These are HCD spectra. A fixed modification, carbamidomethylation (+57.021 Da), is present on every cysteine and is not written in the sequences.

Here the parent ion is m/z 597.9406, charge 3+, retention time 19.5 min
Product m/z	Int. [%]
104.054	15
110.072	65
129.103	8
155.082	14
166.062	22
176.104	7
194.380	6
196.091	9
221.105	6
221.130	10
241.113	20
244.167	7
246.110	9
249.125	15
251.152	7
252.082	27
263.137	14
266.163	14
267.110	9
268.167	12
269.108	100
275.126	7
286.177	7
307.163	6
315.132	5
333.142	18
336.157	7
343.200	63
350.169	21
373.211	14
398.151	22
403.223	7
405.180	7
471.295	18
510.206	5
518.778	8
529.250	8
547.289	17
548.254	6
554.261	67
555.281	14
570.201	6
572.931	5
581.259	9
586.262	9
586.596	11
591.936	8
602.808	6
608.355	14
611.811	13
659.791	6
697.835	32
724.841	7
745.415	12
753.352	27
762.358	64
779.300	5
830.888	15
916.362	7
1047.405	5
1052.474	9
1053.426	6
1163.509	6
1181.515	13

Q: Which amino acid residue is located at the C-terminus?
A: Residue: glycine (G).

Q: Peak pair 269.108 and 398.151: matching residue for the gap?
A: The gap is 129.043, which matches glutamate (E), residue mass 129.043.

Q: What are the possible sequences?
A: MHEGDEGPGHHHKPGLG
Confidence: 99%

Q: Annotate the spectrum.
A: 343.20 y4 | 471.30 y5 | 608.36 y6 | 745.42 y7 | 373.21 y7++ | 518.78 y10++ | 547.29 y11++ | 611.81 y12++ | 697.84 y14++ | 762.36 y15++ | 830.89 y16++ | 554.26 y16+++ | 269.11 b2 | 398.15 b3 | 570.20 b5 | 1047.41 b10 | 602.81 y12-H2O++ | 753.35 y15-H2O++ | 241.11 a2 | 591.94 parent-H2O+++ | 155.08 GP internal | 266.16 HK internal | 267.11 HE internal | 268.17 PGL internal | 275.13 HH internal | 403.22 HHK internal | 104.05 M immonium | 110.07 H immonium